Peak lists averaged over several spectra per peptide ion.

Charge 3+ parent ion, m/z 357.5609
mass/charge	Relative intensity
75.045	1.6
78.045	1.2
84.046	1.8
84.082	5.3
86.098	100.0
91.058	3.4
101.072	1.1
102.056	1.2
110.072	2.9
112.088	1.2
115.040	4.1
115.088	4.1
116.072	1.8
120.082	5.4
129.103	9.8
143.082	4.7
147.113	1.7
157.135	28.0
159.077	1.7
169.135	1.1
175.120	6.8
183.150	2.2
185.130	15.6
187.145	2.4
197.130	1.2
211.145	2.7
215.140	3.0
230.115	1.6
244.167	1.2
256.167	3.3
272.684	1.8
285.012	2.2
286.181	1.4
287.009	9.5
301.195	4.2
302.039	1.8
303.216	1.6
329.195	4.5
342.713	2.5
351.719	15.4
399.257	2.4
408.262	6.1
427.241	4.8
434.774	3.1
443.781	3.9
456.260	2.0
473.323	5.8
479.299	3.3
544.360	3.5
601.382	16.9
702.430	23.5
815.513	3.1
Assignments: {"175.12": "y1 +R", "303.22": "y2 +K", "473.32": "y4 +GI", "544.36": "y5 +A", "272.68": "y5^2", "601.38": "y6 +G", "301.20": "y6^2", "702.43": "y7 +T", "351.72": "y7^2", "815.51": "y8 +L", "408.26": "y8^2", "443.78": "y9^2 +A", "479.30": "y10^2 +A", "185.13": "b2 +IA", "256.17": "b3 +A", "342.71": "y7-H2O^2", "399.26": "y8-H2O^2", "434.77": "y9-H2O^2", "157.14": "a2", "115.09": "internal AA-CO", "143.08": "internal AA", "159.08": "internal TG", "187.15": "internal LT-CO", "197.13": "internal LT-H2O", "215.14": "internal LT", "230.12": "internal TGA", "286.18": "internal ALT", "84.08": "imm(K-NH3)", "86.10": "imm(L/I)", "112.09": "imm(R-NH3)"}
What it could be:
- IAALTGAGIKR: confident
PTMs: none

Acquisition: Species: Escherichia coli. Spectra were acquired by HCD fragmentation.